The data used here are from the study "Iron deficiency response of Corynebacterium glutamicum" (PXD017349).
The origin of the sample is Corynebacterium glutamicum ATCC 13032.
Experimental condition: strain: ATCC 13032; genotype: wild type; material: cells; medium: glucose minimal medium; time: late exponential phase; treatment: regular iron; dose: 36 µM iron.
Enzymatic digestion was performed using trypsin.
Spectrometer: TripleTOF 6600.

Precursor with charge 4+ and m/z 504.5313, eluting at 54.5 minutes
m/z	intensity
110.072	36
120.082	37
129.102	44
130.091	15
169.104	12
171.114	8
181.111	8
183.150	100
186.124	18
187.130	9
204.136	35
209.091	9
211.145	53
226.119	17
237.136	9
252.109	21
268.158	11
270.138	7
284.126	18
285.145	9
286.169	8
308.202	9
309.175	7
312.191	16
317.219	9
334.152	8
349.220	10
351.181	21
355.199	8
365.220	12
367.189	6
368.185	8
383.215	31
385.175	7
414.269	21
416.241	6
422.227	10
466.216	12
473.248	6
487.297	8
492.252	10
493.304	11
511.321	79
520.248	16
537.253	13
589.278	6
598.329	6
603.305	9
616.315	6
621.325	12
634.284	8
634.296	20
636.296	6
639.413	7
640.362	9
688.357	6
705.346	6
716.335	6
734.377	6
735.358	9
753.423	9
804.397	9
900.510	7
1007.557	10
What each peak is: 204.136 y2; 317.219 y3; 414.269 y4; 511.321 y5; 639.413 y6; 211.145 b2; 312.191 b3; 473.248 b9^2; 129.102 y1-H2O; 186.124 y2-H2O; 183.150 a2; 171.114 internal VA; 237.136 internal VH; 252.109 internal HN; 284.126 internal PAD; 365.220 internal PPIG; 385.175 internal TPAD; 520.248 internal PADVH; 634.296 internal PADVHN; 110.072 imm. H; 120.082 imm. F
Hits:
#1 PLTPADVHNVAFNKPPIGK (high, 90%)
Modifications: none
Calculated monoisotopic mass: 2014.1000 Da
Share of listed intensity explained: 58%
Bonds covered: 8 of 18
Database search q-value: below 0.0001
Neutral mass: 2014.096 Da
Order taken from the database: P1-L2, P4-N9, V10-N13, G18-K19